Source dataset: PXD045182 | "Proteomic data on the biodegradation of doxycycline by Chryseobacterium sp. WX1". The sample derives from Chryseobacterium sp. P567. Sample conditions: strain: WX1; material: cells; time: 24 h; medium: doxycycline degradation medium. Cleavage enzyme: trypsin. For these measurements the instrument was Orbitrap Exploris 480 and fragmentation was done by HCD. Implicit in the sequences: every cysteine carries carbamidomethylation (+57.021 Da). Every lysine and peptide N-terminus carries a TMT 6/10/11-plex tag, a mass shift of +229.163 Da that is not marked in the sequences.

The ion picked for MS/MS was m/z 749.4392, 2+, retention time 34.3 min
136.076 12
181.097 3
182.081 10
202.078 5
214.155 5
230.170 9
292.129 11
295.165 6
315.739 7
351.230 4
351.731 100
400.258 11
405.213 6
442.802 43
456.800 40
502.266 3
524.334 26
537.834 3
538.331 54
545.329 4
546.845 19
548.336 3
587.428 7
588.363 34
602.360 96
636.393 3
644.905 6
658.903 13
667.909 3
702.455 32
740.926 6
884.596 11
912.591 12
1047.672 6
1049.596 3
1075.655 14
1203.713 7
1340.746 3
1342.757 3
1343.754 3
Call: KDPIYQLY [almost certain, 99%]
Elemental formula: C66[13C]8H114N12[15N]2O18; Monoisotopic mass: 1496.8645 Da; Error: -0.4 ppm; Share of listed intensity explained: 54%; Bond coverage: 6 of 7; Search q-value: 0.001; Measured neutral mass: 1496.864 Da; Specificity: one end was not made by the enzyme; Order taken from the database: P3-I4
Ion assignments:
136.076  imm. Y
182.081  y(1)+
230.170  tag ion
292.129  internal YQ
295.165  y(2)+
405.213  y(3)-H2O+
456.800  b(4)++
502.266  internal PIYQ
538.331  b(5)++
587.428  b(1)+
602.360  b(6)++
658.903  b(7)++
702.455  b(2)+
740.926  parent-NH3++
884.596  a(4)+
912.591  b(4)+
1075.655  b(5)+
1203.713  b(6)+